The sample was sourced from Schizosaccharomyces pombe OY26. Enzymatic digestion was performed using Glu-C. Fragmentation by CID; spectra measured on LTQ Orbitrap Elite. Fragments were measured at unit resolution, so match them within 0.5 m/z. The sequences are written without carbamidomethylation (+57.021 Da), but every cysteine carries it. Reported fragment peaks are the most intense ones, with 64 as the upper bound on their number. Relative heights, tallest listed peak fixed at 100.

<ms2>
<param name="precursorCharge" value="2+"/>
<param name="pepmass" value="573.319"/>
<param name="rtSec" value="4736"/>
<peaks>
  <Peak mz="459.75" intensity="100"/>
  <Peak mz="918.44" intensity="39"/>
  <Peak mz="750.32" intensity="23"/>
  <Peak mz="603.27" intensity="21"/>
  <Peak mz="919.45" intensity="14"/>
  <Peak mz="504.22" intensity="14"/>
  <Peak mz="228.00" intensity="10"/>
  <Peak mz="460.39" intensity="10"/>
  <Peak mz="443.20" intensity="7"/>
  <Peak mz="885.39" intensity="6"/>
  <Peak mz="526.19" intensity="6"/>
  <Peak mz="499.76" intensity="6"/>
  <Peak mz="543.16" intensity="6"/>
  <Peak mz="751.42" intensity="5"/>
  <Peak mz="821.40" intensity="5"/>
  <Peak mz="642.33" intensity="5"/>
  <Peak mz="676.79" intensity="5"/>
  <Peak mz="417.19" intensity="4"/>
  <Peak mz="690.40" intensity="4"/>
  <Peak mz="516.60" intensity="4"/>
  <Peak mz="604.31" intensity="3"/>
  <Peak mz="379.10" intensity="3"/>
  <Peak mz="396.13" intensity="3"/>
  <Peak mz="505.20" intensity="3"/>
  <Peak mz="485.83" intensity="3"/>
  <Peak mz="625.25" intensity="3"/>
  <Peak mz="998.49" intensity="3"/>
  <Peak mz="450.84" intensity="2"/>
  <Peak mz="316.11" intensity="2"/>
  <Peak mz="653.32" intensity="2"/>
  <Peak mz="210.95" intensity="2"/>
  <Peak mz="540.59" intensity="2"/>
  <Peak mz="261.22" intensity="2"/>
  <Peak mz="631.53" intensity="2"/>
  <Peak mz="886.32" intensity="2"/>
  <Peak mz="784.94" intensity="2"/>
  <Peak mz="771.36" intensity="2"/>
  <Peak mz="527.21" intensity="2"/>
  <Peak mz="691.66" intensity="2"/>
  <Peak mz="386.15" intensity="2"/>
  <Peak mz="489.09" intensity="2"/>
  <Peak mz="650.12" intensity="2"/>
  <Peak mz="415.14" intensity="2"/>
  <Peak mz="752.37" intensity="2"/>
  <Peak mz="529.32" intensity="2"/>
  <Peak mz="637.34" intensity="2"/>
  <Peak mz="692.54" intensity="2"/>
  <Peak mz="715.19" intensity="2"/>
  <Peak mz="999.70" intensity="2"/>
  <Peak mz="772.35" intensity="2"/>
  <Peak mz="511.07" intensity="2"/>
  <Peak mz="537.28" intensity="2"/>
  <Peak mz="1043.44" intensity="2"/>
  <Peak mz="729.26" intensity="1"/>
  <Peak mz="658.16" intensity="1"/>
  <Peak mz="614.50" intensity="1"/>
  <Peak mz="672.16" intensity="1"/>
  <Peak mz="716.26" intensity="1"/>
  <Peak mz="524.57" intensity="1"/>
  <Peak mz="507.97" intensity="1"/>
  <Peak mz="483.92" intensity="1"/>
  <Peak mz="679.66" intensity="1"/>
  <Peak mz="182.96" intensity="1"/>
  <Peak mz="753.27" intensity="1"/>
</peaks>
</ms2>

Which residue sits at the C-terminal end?
E = glutamate.

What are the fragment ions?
{"y2 +LE": 261.22, "y3 +R": 417.19, "y4 +S": 504.22, "y5 +V": 603.27, "y6 +F": 750.32, "y7 +A": 821.40, "y8 +P": 918.44, "y8 2+": 459.75, "b2 +IN": 228.00, "b4 +PA": 396.13, "b5 +F": 543.16, "b6 +V": 642.33, "b8 +SR": 885.39, "b9 +L": 998.49, "b2-NH3": 210.95, "b4-NH3": 379.10, "b5-NH3": 526.19, "b6-NH3": 625.25, "y4 isotope": 505.20, "b5-NH3 isotope": 527.21, "y5 isotope": 604.31, "y6 isotope": 751.42, "b8 isotope": 886.32, "y8 isotope": 919.45}

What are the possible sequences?
INPAFVSRLE
Assignment confidence: 0.99

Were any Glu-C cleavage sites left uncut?
It has none.